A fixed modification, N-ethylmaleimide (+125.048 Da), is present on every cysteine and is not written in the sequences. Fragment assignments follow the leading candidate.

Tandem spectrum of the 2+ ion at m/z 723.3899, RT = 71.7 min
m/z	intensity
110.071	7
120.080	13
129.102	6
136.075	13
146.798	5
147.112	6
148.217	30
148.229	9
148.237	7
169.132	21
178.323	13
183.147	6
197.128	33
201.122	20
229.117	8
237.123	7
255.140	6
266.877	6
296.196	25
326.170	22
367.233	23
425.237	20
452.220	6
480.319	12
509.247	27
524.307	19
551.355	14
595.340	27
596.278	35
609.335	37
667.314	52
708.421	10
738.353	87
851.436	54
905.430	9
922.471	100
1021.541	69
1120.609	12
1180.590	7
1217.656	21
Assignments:
ion	m/z
y4	452.220
y5	509.247
y6	596.278
y7	667.314
y8	738.353
y9	851.436
y10	922.471
y11	1021.541
y12	1120.609
y13	1217.656
y13(2+)	609.335
b2	229.117
b3	326.170
b4	425.237
b5	524.307
b6	595.340
b7	708.421
a2	201.122
PV-CO internal	169.132
PV internal	197.128
PVV internal	296.196
PVVA internal	367.233
PVVAI internal	480.319
PVVAIA internal	551.355
imm(Y)	136.075
Call: DLPVVAIAASGGGYR
Certainty: very strong
Mods: none; Formula: C64H104N18O20; Explained intensity: 85%; Observed mass: 1444.765 Da

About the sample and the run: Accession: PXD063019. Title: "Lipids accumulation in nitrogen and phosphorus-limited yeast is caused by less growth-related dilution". The study covers Yarrowia lipolytica and Rhodotorula toruloides. Enzyme: trypsin. Fragmentation = HCD.